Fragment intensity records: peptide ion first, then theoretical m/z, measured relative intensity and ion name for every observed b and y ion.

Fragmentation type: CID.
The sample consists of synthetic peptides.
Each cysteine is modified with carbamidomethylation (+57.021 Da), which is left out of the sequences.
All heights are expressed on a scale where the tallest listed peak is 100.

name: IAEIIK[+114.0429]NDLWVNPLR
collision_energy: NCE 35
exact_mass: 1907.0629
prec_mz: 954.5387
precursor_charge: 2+
mz_values: [288.203, 314.171, 385.256, 427.255, 499.299, 506.277, 540.339, 598.367, 684.873, 705.393, 741.415, 782.477, 784.446, 797.957, 862.478, 867.483, 896.520, 897.531, 1011.547, 1012.557, 1124.631, 1126.600, 1310.710, 1368.738, 1409.779, 1481.822, 1523.822, 1594.906, 1733.958]
intensity_values: [1, 12, 45, 19, 90, 1, 9, 55, 9, 1, 16, 29, 71, 25, 14, 2, 12, 100, 15, 30, 29, 73, 23, 56, 55, 24, 33, 2, 7]
ann: ["y2", "b3", "y3", "b4", "y4", "b8++", "b5", "y5", "y10++", "b11++", "y11++", "b6", "y6", "y12++", "y13++", "b14++", "b7", "y7", "b8", "y8", "b9", "y9", "b10", "y10", "b11", "y11", "b12", "y12", "b14"]

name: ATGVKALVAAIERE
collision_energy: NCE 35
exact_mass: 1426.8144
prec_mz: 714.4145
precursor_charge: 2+
mz_values: [230.114, 304.162, 329.182, 370.737, 433.204, 441.774, 457.277, 486.280, 528.314, 546.288, 550.327, 562.837, 599.861, 617.325, 628.372, 641.398, 678.896, 688.362, 740.466, 787.431, 811.504, 882.541, 900.515, 971.552, 995.625, 1099.647, 1124.667, 1255.737]
intensity_values: [1, 6, 9, 3, 9, 1, 6, 1, 19, 16, 30, 1, 9, 34, 14, 56, 12, 70, 20, 66, 15, 7, 67, 100, 6, 39, 6, 3]
ann: ["b3", "y2", "b4", "b8++", "y3", "b10++", "b5", "y9++", "b6", "y4", "y10++", "b12++", "y11++", "y5", "y12++", "b7", "y13++", "y6", "b8", "y7", "b9", "b10", "y8", "y9", "b11", "y10", "b12", "y12"]

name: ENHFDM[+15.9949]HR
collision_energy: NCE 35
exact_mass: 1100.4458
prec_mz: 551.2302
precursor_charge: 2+
mz_values: [175.119, 381.152, 395.645, 429.687, 459.213, 486.709, 528.220, 574.240, 643.247, 721.309, 858.368, 927.341]
intensity_values: [6, 12, 25, 100, 31, 38, 38, 25, 12, 38, 19, 12]
ann: ["y1", "b3", "b6++", "y6++", "y3", "y7++", "b4", "y4", "b5", "y5", "y6", "b7"]

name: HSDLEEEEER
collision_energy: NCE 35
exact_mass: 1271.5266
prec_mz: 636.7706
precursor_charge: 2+
mz_values: [225.098, 304.162, 340.125, 433.204, 453.209, 562.247, 568.241, 582.252, 691.289, 711.294, 820.332, 840.337, 933.416, 969.380, 1048.443, 1098.422, 1135.475]
intensity_values: [24, 43, 15, 14, 14, 23, 1, 20, 35, 15, 34, 13, 51, 43, 100, 12, 99]
ann: ["b2", "y2", "b3", "y3", "b4", "y4", "y9++", "b5", "y5", "b6", "y6", "b7", "y7", "b8", "y8", "b9", "y9"]

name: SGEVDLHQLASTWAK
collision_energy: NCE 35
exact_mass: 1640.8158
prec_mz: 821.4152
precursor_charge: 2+
mz_values: [274.103, 369.674, 373.172, 388.719, 404.229, 433.704, 452.748, 488.199, 490.246, 505.277, 521.277, 525.764, 569.280, 577.819, 592.309, 601.283, 635.333, 663.346, 684.867, 712.844, 738.342, 748.362, 749.388, 776.430, 777.899, 866.400, 904.489, 979.484, 1041.548, 1050.521, 1137.553, 1154.632, 1238.601, 1269.659, 1368.727, 1424.680, 1495.718, 1497.770]
intensity_values: [9, 2, 5, 5, 12, 1, 5, 13, 2, 15, 11, 2, 6, 18, 46, 15, 20, 48, 52, 2, 47, 6, 13, 58, 34, 36, 63, 32, 100, 42, 12, 39, 5, 34, 4, 7, 15, 8]
ann: ["b3", "b7++", "b4", "y7++", "y3", "b8++", "y8++", "b5", "b9++", "y4", "y9++", "b10++", "b11++", "y10++", "y5", "b6", "y11++", "y6", "y12++", "b13++", "b7", "b14++", "y13++", "y7", "y14++", "b8", "y8", "b9", "y9", "b10", "b11", "y10", "b12", "y11", "y12", "b13", "b14", "y13"]

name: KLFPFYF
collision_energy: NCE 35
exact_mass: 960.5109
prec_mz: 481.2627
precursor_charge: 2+
mz_values: [166.086, 242.186, 329.150, 389.255, 398.723, 573.271, 633.376, 720.339, 796.439]
intensity_values: [35, 11, 22, 77, 10, 97, 32, 23, 100]
ann: ["y1", "b2", "y2", "b3", "b6++", "y4", "b5", "y5", "b6"]